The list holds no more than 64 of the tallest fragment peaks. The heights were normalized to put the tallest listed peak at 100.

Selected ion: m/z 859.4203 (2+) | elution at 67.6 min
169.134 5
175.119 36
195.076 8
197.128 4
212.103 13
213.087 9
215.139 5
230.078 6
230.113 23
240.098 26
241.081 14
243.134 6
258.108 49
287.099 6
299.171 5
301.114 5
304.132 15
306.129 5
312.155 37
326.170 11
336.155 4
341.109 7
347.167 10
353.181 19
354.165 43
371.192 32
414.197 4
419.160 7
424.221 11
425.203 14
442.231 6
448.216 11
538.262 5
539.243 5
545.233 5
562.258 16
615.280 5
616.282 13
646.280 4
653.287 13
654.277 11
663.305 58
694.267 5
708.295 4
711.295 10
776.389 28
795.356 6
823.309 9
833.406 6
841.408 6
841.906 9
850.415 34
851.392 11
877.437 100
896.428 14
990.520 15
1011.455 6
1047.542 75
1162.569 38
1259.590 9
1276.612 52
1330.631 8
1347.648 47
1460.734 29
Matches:
1) QELANDGITITNTGDR (confidence 99%)
Molecular formula: C69H116N22O29 | Monoisotopic mass: 1716.8279 Da | Error: -1.1 ppm | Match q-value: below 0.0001 | From protein: OmpA domain protein (SPO3576, Q5LMI7) | Protein's organism: Ruegeria pomeroyi | Residues whose order the peaks leave open: Q1-E2, G14-D15
Marked peaks:
ion	m/z
y1	175.119
IT-H2O internal	197.128
IT internal	215.139
ND internal	230.078
a2	230.113
b2-H2O	240.098
b2-NH3	241.081
EL internal	243.134
b2	258.108
NDG internal	287.099
LAN internal	299.171
AND internal	301.114
y3	347.167
b3-H2O	353.181
b3-NH3	354.165
b3	371.192
LAND internal	414.197
b4-H2O	424.221
b4-NH3	425.203
b4	442.231
y4	448.216
b5-H2O	538.262
b5-NH3	539.243
y5-NH3	545.233
y5	562.258
y6-NH3	646.280
b6-H2O	653.287
b6-NH3	654.277
y6	663.305
b7-NH3	711.295
y7	776.389
b8	841.408
precursor-H2O^2	850.415
y8	877.437
y9	990.520
y10	1047.542
y11	1162.569
y12-NH3	1259.590
y12	1276.612
y13-NH3	1330.631
y13	1347.648
y14	1460.734

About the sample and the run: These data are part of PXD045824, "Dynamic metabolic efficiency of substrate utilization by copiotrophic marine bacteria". The study covers Alteromonas macleodii and Ruegeria pomeroyi DSS-3. Proteins were subjected to digestion with trypsin. Source instrument: Orbitrap Fusion.